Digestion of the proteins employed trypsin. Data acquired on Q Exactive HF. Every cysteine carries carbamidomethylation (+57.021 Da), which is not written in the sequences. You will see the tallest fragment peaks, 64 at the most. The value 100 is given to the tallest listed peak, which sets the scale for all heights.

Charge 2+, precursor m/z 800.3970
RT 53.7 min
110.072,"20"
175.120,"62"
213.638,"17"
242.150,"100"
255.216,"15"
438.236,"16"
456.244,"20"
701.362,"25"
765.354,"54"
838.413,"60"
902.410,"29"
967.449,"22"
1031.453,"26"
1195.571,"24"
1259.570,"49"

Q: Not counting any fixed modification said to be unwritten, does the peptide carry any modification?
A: Yes, the peptide has oxidation on M11.

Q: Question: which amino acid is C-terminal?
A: Arginine, R.

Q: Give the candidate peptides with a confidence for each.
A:
1) AGIVDLEHGIM[+15.9949]ASDR (confidence 99%)

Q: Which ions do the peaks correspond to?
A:
| m/z | ion |
|---|---|
| 110.072 | Imm-H |
| 175.120 | y1 |
| 242.150 | b3 |
| 438.236 | b5-H2O |
| 456.244 | b5 |
| 765.354 | y7 |
| 838.413 | y8-CH4SO |
| 902.410 | y8 |
| 1031.453 | y9 |
| 1195.571 | y11-CH4SO |
| 1259.570 | y11 |